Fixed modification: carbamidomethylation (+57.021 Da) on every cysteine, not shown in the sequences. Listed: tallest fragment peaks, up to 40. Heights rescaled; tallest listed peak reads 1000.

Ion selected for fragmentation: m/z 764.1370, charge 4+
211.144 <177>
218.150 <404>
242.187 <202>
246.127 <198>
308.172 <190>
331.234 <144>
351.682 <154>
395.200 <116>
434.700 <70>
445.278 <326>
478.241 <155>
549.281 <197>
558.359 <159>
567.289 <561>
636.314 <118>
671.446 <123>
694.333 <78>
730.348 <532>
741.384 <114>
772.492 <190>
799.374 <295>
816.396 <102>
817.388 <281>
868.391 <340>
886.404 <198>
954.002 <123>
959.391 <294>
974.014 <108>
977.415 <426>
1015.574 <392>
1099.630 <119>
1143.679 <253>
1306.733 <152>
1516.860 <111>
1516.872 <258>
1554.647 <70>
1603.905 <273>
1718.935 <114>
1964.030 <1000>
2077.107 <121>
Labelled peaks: 1964.030 y18 | 567.289 b6 | 730.348 b7 | 977.415 b9 | 218.150 y2 | 1015.574 y9 | 445.278 y4 | 799.374 b8-H2O | 817.388 b8 | 1603.905 y14 | 1516.872 y13 | 1143.679 y10 | 549.281 b6-H2O | 308.172 b3 | 772.492 y7 | 211.144 internal PL | 558.359 y5 | 478.241 b5-H2O | 1306.733 y11 | 331.234 y3 | 671.446 y6 | 954.002 y17++ | 2077.107 y19 | 395.200 b4 | 1718.935 y15 | 974.014 y18-NH3++
Best candidate: GIHSTAYSCLGSTDSPLYKNETLLNIAK
P(correct): 99%
Could also be: none close
Modifications: only the fixed ones | Calculated mass: 3052.5176 Da | Matched intensity: 77% | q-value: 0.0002 | Order not shown by the fragments: G1-H3, T5-A6, S12-T13, P16-L17, N20-E21, A27-K28

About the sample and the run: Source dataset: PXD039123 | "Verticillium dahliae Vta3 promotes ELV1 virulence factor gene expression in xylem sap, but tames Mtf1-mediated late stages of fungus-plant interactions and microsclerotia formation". Organism: Verticillium dahliae JR2. The study examines how the transcription factor Vta3 of the tomato wilt fungus Verticillium dahliae controls virulence genes and the regulator Mtf1. For proteomics, GFP-Trap pull-downs from the wild type, a free-GFP strain and a Vta3-GFP strain tested whether Mtf1 co-purifies with Vta3. Digestion of the proteins employed trypsin. Acquired on Q Exactive HF. Processing: isotope clusters collapsed and converted to charge 1; other peaks left as measured.